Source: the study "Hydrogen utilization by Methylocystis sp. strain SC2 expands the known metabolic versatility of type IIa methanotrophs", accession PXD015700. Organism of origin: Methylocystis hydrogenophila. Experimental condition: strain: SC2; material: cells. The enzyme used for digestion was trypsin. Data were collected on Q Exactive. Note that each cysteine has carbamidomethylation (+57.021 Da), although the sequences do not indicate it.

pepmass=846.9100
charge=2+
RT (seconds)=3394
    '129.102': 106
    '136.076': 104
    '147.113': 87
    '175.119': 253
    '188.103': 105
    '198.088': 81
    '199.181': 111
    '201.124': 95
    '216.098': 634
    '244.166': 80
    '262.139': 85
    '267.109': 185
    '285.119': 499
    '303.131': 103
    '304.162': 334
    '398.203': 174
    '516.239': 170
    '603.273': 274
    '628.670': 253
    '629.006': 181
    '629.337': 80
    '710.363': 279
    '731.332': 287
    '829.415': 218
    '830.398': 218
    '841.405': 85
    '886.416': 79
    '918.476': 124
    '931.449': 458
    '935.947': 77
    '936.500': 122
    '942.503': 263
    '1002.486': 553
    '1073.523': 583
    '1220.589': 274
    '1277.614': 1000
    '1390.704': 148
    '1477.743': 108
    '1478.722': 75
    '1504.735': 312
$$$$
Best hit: NTSIGFAATVQSPDER (prob. 0.99)
Calculated monoisotopic mass: 1691.8115 Da
Error: -3.6 ppm
Share of listed intensity explained: 67%
Protein match: ATP-dependent Clp protease ATP-binding subunit ClpX (clpX, A0A3G8M7D3)
Position in protein: 263-278
Measured neutral mass: 1691.805 Da
Stretches of unproven order: N1-T2, P13-D14
Fragment assignments: y1 (175.119) | a2 (188.103) | b2-18 (198.088) | int(SI) (201.124) | b2 (216.098) | b3-18 (285.119) | b3 (303.131) | y2 (304.162) | b4-18 (398.203) | y4 (516.239) | y5 (603.273) | y6 (731.332) | y7 (830.398) | y8 (931.449) | y9 (1002.486) | y10 (1073.523) | y11 (1220.589) | y12 (1277.614) | y13 (1390.704)